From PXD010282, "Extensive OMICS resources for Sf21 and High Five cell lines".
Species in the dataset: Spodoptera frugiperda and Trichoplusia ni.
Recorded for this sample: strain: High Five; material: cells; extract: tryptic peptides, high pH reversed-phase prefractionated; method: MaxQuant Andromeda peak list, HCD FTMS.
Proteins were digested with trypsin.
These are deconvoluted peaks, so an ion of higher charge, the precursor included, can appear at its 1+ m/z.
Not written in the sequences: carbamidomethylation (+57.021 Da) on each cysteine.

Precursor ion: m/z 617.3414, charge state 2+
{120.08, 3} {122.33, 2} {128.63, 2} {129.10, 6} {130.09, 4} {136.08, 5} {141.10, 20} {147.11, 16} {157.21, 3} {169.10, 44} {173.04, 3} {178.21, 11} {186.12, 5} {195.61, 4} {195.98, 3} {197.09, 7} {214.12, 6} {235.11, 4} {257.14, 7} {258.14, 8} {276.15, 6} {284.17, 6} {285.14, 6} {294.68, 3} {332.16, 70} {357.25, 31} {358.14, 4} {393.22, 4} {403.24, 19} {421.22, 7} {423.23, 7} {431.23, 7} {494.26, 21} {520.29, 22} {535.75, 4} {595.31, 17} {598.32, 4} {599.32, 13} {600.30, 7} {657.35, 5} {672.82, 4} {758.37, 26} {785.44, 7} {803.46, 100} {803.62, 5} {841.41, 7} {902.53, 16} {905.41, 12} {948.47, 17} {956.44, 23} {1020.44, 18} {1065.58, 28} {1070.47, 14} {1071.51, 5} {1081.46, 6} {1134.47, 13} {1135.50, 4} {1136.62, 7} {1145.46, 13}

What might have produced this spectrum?
- PAYVPSVHVHK [99%]

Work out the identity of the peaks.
{"y1": 147.11, "y2": 284.17, "y4": 520.29, "y7": 803.46, "y8": 902.53, "y9": 1065.58, "y10": 1136.62, "b2": 169.10, "b3": 332.16, "b4": 431.23, "y1-18": 129.10, "y1-17": 130.09, "y7-18": 785.44, "y7-18^2+": 393.22, "a2": 141.10, "a4": 403.24, "int(PSVH)": 421.22, "int(PSVHVH)": 657.35, "Y immonium": 136.08}

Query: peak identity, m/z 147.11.
Assignment for m/z 147.11: y1, i.e. the last residue (K), charge 1+.

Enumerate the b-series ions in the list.
b2, b3 and b4.

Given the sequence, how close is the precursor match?
That is an error of +1.3 ppm, since the calculated m/z is 617.3406.